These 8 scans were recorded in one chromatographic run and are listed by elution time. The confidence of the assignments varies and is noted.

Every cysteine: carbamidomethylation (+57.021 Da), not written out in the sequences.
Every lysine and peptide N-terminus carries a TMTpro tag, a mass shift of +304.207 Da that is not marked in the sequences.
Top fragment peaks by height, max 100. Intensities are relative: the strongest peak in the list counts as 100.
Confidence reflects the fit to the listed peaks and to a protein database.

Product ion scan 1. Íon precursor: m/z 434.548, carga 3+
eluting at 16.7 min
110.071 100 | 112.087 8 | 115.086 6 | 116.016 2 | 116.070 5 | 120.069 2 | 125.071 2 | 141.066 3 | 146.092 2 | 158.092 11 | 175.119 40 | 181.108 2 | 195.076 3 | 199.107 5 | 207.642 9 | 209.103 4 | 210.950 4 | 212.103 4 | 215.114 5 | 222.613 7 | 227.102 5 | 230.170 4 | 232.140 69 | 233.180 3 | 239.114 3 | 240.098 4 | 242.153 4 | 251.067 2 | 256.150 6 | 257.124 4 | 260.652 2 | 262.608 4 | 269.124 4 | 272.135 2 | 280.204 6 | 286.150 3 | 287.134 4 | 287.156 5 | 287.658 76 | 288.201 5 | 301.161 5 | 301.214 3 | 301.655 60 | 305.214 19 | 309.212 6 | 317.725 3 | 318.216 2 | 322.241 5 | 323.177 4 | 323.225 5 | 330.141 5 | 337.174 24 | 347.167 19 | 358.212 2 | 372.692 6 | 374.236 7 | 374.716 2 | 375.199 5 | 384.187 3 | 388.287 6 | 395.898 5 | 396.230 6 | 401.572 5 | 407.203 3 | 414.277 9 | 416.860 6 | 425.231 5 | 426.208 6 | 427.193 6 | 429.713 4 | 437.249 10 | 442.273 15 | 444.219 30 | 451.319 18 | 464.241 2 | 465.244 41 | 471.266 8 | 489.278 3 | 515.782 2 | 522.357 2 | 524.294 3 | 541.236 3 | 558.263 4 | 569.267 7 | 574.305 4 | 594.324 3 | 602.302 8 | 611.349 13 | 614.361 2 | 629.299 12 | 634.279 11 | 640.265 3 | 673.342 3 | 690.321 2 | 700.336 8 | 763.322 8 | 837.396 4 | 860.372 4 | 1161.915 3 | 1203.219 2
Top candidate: no reliable match

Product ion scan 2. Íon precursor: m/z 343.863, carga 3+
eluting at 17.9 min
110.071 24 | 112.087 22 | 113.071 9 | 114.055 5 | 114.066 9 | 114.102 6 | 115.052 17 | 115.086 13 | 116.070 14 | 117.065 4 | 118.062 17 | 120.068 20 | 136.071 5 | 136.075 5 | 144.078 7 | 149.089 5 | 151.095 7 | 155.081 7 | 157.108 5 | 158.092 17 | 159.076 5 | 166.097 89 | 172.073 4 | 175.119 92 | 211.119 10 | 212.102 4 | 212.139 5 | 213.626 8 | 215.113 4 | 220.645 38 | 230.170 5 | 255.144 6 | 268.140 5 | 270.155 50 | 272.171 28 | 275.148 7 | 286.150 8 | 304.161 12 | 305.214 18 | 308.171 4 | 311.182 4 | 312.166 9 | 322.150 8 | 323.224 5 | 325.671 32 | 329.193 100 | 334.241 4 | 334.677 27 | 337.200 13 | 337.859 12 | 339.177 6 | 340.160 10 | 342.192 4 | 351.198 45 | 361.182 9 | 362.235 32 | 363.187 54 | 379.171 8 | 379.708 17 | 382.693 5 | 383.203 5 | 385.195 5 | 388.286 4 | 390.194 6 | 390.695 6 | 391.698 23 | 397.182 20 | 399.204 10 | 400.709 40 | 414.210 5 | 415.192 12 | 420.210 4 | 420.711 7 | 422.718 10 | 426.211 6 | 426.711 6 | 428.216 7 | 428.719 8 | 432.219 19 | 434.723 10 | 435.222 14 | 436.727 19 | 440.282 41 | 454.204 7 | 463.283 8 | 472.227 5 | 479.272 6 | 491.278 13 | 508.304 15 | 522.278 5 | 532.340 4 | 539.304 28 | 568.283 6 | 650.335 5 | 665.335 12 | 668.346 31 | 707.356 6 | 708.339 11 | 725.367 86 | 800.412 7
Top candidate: GPNQGPR
Est. probability: 75%
Runners-up: -
Ion assignments: Imm-R-NH3 112.087, y1-H2O 157.108, y1-NH3 158.092, y1 175.119, y2-NH3 255.144, y2 272.171, y5++ 286.150, tag ion 305.214, y3-H2O 311.182, y3-NH3 312.166, y3 329.193, a1 334.241, y6++ 334.677, p-H2O+++ 337.859, internal PNQ 340.160, b1 362.235, internal PNQG 397.182, y6 668.346

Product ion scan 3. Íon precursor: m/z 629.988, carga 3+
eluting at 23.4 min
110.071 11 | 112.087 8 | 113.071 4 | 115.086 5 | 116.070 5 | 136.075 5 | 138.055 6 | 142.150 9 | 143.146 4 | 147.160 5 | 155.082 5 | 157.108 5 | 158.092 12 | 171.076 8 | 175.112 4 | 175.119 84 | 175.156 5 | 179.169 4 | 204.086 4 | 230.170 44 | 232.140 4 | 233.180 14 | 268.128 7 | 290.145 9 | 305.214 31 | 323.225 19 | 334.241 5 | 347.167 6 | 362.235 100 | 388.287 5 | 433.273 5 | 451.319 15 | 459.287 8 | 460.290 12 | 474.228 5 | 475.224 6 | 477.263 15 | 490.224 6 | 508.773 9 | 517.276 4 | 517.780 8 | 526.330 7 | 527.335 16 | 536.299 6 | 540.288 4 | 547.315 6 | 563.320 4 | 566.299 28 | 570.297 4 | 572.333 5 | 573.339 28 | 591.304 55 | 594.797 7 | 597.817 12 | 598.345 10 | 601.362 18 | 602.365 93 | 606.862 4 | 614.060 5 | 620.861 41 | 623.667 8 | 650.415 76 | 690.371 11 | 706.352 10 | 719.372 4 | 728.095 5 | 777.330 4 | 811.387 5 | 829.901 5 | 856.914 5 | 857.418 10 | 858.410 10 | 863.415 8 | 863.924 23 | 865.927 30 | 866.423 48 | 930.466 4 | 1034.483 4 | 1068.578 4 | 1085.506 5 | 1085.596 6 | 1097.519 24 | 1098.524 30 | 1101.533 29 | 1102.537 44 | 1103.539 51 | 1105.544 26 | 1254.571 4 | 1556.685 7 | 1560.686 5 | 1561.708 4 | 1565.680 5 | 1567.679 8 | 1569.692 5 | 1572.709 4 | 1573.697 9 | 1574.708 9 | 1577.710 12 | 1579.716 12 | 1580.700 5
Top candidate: not identified

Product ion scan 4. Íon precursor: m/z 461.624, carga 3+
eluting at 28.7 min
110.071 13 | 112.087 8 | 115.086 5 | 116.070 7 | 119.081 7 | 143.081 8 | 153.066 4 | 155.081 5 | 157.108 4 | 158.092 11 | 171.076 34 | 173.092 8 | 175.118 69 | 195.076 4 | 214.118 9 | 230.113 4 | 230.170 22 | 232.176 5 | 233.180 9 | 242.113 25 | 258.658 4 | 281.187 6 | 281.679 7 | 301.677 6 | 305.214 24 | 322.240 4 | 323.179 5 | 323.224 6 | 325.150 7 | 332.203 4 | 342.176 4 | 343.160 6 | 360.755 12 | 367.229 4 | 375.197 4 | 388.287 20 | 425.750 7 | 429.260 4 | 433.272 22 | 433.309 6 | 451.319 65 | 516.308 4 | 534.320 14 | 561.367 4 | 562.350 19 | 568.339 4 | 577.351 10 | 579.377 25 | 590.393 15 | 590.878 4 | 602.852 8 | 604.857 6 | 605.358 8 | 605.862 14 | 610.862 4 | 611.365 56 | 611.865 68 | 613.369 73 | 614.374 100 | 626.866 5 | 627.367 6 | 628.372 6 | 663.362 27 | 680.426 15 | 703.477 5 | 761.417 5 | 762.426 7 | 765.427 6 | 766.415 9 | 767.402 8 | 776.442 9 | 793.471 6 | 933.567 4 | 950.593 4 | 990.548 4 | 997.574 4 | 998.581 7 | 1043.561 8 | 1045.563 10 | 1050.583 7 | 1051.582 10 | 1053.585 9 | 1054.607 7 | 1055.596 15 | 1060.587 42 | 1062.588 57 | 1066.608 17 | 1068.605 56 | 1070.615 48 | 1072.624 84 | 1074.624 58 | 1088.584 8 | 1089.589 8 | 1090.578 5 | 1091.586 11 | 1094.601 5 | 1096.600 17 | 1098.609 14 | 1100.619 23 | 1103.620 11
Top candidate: AGTEKLR
Est. probability: 25%
Runners-up: -
Ion assignments: Imm-R-NH3 112.087, y1-H2O 157.108, y1-NH3 158.092, y1 175.118, tag ion 305.214, y3++ 360.755, b2 433.272, b3-H2O 516.308, b3 534.320, b4 663.362, y3-NH3 703.477, y5-NH3 933.567, y5 950.593

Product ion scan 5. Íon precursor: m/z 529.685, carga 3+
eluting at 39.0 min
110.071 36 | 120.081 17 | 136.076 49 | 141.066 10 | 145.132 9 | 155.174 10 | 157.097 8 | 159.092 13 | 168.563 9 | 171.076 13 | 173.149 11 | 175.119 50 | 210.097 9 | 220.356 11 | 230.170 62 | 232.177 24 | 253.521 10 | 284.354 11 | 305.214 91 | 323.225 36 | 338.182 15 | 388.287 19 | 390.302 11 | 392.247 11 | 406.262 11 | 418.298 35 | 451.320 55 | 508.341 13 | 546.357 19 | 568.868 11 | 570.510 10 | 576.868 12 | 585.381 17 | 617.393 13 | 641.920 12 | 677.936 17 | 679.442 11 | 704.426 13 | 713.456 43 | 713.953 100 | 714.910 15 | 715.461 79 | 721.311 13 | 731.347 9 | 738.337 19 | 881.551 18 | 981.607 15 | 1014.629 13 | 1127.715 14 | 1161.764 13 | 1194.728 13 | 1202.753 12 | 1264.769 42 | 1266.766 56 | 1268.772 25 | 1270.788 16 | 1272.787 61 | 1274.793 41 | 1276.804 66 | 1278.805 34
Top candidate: unknown

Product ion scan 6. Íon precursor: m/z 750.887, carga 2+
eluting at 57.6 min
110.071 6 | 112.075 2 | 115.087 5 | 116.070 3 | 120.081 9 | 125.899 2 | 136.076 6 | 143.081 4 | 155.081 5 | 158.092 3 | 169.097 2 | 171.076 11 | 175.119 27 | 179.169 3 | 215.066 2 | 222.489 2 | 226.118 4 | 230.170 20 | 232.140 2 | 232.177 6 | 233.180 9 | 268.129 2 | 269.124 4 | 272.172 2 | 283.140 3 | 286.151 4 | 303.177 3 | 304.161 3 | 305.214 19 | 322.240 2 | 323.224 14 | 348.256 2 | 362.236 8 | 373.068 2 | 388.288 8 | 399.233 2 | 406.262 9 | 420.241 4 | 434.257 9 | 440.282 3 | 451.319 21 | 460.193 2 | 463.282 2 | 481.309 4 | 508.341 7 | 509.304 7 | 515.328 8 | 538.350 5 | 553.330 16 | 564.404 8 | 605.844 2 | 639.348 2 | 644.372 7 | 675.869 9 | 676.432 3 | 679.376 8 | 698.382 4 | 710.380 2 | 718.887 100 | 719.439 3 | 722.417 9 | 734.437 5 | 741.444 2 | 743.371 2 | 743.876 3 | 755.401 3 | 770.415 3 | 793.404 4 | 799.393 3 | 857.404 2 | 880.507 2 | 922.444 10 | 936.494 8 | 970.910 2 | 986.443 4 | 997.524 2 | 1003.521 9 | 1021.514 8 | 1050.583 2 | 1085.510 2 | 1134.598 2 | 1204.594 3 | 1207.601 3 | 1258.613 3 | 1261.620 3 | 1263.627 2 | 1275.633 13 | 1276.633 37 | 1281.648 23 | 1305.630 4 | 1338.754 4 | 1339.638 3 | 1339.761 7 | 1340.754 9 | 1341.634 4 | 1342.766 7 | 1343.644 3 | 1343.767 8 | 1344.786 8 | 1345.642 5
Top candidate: EFM(ox)EEVIQR
Est. probability: 80%
Runners-up: -
Ion assignments: Imm-F 120.081, y1-NH3 158.092, y1 175.119, y2-NH3 286.151, y2 303.177, tag ion 305.214, y3-NH3 399.233, a1 406.262, b1 434.257, y4 515.328, a2 553.330, y5 644.372, p-CH4SO++ 718.887, y6-H2O 755.401, b4-CH4SO 793.404, b4 857.404, b5-CH4SO 922.444, b5 986.443, y8-CH4SO 1003.521, b6-CH4SO 1021.514, b6 1085.510, b7-CH4SO 1134.598

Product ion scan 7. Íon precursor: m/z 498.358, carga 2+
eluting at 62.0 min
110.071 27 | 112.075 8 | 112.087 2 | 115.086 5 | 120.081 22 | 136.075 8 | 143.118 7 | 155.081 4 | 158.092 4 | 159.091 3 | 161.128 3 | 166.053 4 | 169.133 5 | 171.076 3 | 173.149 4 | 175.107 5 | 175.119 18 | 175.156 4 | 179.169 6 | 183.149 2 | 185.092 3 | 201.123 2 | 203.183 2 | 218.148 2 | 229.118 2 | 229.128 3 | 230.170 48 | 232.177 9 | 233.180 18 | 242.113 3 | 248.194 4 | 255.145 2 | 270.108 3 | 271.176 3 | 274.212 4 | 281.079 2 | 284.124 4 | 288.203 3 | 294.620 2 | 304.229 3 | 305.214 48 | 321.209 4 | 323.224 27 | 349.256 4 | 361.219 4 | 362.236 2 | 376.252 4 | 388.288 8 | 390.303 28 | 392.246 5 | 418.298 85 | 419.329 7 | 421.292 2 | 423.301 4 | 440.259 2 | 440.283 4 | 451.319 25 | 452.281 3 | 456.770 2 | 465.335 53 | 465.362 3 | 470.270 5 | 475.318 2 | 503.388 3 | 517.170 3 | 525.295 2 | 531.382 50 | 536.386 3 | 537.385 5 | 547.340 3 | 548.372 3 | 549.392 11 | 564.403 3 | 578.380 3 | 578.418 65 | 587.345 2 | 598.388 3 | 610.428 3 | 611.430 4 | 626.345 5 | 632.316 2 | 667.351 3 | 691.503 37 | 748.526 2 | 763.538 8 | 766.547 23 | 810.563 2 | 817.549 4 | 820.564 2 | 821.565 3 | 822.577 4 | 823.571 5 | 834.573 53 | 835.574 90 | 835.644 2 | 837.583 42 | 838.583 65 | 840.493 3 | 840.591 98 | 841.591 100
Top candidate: none found

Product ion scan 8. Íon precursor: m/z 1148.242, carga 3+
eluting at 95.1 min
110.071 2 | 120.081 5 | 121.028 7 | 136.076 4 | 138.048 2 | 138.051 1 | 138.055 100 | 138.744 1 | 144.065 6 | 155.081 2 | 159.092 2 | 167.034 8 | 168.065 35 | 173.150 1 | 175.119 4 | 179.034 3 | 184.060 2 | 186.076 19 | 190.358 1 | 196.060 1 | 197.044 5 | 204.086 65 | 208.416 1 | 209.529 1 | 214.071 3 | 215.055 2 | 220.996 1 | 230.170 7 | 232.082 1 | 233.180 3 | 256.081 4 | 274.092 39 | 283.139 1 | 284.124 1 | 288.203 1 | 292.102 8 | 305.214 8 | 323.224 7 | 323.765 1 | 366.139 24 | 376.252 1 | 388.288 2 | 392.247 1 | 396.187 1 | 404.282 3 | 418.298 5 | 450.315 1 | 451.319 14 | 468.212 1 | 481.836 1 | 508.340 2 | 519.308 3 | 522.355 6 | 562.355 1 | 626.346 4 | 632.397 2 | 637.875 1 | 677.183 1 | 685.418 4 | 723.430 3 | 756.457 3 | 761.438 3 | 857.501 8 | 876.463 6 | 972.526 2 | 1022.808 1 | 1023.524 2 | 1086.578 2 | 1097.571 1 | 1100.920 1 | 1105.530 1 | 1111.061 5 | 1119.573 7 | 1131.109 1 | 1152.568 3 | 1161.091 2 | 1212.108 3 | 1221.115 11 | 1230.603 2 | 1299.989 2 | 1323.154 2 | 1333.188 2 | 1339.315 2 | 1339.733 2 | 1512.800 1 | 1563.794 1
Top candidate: unassigned

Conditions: Material from Homo sapiens was analysed. The proteins underwent trypsin digestion. Spectra from Orbitrap Exploris 480, fragmentation method HCD.